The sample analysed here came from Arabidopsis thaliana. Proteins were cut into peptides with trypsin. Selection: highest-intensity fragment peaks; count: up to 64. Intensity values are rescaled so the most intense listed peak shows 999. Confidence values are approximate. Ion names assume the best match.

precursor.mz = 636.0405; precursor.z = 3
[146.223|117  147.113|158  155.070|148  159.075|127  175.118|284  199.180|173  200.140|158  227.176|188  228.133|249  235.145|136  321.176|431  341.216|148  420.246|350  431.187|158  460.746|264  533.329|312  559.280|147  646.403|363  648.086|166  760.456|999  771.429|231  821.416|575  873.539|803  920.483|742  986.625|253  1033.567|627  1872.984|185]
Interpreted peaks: y1+ (147.113); y3+ (321.176); y4+ (420.246); y5+ (533.329); y6+ (646.403); y7+ (760.456); y8+ (873.539); y9+ (986.625); b7+ (821.416); b8+ (920.483); b8++ (460.746); b9+ (1033.567); a2+ (235.145); internal LI-CO (199.180); internal IN-CO (200.140); internal LI (227.176); internal IN (228.133); internal LIN (341.216)
Ranked matches: {"VYKPFADVLINLLVSSK": "firm"}
Modified residues: none; Elemental formula: C91H148N20O24; Monoisotopic mass: 1905.0975 Da; Matched intensity: 82%; Backbone bonds with an ion: 9 of 16; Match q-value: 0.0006; Order not fixed by the main ion series: V1-D7